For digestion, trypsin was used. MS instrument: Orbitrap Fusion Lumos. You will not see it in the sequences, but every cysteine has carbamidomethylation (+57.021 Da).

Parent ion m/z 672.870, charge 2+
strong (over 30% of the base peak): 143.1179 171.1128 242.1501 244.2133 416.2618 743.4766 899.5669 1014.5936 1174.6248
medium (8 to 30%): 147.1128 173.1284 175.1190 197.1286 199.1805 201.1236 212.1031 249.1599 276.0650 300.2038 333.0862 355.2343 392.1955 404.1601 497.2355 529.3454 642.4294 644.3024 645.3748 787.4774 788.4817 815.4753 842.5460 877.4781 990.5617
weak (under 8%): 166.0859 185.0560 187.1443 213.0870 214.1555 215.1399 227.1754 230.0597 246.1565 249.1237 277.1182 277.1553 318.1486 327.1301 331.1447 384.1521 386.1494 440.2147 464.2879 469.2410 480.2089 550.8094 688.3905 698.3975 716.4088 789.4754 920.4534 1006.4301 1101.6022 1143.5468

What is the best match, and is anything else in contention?
GICDGVTLLGLAR
Posterior probability: 0.99

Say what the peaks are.
y1 at 175.1190 | y2 at 246.1565 | y4 at 416.2618 | y5 at 529.3454 | y6 at 642.4294 | y7 at 743.4766 | y8 at 842.5460 | y9 at 899.5669 | y10 at 1014.5936 | y11 at 1174.6248 | b2 at 171.1128 | b3 at 331.1447 | a2 at 143.1179 | internal VT-CO at 173.1284 | internal TL-CO at 187.1443 | internal TL-H2O at 197.1286 | internal LL-CO at 199.1805 | internal VT at 201.1236 | internal TL at 215.1399 | internal LL at 227.1754 | internal GLA at 242.1501 | internal CD at 276.0650 | internal CDG at 333.0862 | internal LGLA at 355.2343

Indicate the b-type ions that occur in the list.
b2 and b3.

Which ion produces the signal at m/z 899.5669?
At m/z 899.5669: y9, corresponding to the last 9 residues (GVTLLGLAR), charge 1+.

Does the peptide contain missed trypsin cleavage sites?
None were missed.

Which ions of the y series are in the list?
y1, y2, y4, y5, y6, y7, y8, y9, y10 and y11.